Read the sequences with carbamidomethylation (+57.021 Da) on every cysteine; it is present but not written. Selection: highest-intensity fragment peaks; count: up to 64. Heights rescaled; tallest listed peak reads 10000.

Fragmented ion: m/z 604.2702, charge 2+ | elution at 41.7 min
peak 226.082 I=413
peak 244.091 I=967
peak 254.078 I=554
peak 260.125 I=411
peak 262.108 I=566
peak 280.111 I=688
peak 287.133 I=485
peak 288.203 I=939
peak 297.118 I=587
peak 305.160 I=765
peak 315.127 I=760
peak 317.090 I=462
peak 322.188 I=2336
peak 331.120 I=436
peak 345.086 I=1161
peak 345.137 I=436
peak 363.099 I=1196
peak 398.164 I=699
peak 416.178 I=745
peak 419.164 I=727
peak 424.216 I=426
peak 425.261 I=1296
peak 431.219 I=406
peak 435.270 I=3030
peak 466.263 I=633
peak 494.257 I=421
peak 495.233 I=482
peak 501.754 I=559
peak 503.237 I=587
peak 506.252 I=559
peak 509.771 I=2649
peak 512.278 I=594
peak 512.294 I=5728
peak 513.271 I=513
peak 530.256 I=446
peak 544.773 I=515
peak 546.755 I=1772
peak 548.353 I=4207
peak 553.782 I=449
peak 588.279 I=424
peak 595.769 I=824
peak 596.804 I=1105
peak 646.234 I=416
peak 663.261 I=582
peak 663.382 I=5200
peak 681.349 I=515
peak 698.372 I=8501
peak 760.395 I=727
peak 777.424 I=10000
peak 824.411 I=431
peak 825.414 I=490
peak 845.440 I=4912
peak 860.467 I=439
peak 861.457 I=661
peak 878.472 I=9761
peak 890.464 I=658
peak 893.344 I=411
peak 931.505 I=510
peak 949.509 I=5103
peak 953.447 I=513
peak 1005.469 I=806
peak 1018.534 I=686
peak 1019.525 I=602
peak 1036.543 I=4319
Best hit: DSCFWSHIR - 99%
Chemical formula: C53H74N16O15S | Mass error: +1.5 ppm | Explained intensity: 28% | Bond coverage: 7 of 8 | Observed mass: 1206.526 Da | Stretches of unproven order: I8-R9
Interpreted peaks:
  288.203 y2
  425.261 y3
  512.294 y4
  698.372 y5
  845.440 y6
  1005.469 y7
  503.237 y7^2
  546.755 y8^2
  363.099 b3
  681.349 y5-NH3
  345.086 b3-H2O

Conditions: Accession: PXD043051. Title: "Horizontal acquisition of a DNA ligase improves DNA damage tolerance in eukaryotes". Taxonomy: Adineta vaga. The sample: material: whole animal soluble protein extract. Peptides were produced with trypsin as the protease. Note that the instrument was timsTOF Pro.